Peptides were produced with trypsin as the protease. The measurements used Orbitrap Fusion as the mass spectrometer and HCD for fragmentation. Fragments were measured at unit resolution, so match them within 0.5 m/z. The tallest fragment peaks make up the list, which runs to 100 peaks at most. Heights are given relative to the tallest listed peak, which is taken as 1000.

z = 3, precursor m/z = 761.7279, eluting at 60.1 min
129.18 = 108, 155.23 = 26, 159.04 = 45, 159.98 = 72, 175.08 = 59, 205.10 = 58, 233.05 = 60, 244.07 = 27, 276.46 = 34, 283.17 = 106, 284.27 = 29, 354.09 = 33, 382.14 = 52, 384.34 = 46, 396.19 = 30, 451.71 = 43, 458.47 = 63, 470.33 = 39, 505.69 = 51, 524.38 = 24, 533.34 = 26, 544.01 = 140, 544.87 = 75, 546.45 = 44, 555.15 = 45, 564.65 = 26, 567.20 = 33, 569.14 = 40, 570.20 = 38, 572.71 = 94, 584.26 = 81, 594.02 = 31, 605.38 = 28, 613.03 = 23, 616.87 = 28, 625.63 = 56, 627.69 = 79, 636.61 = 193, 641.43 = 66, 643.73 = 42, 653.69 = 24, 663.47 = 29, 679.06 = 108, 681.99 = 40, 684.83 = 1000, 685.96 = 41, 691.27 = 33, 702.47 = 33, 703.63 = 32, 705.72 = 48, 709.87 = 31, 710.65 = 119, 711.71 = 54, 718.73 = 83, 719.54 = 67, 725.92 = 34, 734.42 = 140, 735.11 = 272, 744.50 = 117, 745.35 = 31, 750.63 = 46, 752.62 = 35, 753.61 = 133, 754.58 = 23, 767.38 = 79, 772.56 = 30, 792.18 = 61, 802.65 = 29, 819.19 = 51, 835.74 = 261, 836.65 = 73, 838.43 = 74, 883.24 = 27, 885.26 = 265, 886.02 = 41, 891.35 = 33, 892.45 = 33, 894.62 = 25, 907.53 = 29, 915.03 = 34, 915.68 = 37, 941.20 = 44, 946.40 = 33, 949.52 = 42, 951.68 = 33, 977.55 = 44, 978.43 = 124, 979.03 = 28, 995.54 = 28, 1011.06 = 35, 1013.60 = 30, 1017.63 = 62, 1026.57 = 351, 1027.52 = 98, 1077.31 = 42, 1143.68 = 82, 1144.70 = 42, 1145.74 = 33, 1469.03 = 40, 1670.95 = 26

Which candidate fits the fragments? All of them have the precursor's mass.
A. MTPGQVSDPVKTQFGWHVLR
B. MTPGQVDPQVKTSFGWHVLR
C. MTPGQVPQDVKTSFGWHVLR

A, MTPGQVSDPVKTQFGWHVLR.

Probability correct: 99%
What each peak is: y1 (175.08) | y4 (524.38) | y5 (710.65) | y6 (767.38) | y9 (1143.68) | y9(2+) (572.71) | y10(2+) (636.61) | y12(2+) (734.42) | y13(2+) (792.18) | y14(2+) (835.74) | y15(2+) (885.26) | y17(2+) (977.55) | y18(3+) (684.83) | b2 (233.05) | a2 (205.10) | immonium W (159.04) | y5 iso1 (711.71) | y9 iso1 (1144.70)